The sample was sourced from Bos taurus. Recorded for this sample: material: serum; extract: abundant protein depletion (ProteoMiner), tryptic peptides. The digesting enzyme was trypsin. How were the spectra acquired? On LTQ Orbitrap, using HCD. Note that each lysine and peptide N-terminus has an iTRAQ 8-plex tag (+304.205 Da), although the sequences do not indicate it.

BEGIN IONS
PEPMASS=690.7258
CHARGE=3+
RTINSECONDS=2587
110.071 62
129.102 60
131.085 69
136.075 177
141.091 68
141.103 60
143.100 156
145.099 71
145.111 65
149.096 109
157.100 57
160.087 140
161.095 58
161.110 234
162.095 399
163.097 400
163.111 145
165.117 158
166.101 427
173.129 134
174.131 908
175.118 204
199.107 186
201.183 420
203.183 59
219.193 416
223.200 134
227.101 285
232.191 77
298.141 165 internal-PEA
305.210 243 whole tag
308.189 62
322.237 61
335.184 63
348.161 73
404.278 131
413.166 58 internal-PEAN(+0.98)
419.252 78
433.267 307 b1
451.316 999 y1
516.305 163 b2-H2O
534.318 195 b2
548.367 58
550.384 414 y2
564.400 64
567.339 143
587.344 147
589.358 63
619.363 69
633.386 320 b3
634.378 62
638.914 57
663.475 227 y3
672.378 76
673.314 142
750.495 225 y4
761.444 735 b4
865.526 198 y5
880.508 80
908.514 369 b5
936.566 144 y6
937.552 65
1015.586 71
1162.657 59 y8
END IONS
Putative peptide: QTVQFPEAN(+0.98)SLVK
Certainty: almost certain, 99%
Mods: deamidation on N9 | Chemical formula: C79[13C]14H152N22[15N]2O28 | Observed mass: 2069.156 Da